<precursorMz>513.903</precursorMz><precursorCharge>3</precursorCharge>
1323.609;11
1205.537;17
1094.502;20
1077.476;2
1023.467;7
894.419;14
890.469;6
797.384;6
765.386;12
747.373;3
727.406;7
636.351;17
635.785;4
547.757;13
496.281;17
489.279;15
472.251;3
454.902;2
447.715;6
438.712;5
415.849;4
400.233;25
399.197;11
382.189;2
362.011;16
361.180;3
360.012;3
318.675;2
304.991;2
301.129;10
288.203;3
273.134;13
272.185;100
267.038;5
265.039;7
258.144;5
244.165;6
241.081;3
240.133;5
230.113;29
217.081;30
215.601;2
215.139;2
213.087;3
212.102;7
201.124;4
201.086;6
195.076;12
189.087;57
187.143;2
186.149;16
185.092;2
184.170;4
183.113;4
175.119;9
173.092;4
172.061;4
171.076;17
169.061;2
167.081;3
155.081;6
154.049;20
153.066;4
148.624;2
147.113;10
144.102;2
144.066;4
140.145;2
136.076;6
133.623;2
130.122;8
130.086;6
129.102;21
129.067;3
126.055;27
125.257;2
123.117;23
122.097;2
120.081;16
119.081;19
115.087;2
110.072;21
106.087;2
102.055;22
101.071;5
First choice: SETQAEEEFGREK
Confidence: 0.99
Other candidates: -
Modified residues: none; Elemental formula: C63H98N18O27; Calculated mass: 1538.6849 Da; Matched intensity: 37%; Cleavages seen: 8 of 12; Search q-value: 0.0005; Neutral mass: 1538.687 Da
Labelled peaks:
| m/z | ion |
|---|---|
| 189.087 | a2 |
| 217.081 | b2 |
| 102.055 | immonium E |
| 129.102 | y1-H2O |
| 1094.502 | y9 |
| 636.351 | y5 |
| 1205.537 | y10-NH3 |
| 120.081 | immonium F |
| 489.279 | y4 |
| 894.419 | y7 |
| 547.757 | y9^2 |
| 765.386 | y6 |
| 1323.609 | y11 |
| 147.113 | y1 |
| 1023.467 | y8 |
| 447.715 | y7^2 |
| 130.086 | y1-NH3 |
| 438.712 | y7-H2O^2 |
| 101.071 | immonium Q |
| 258.144 | y2-H2O |
| 747.373 | y6-H2O |
| 472.251 | y4-NH3 |
| 1077.476 | y9-NH3 |
| 318.675 | y5^2 |

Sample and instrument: The sample was digested using trypsin. MS instrument: Q Exactive. Note that fragments of known charge are reported as if singly charged.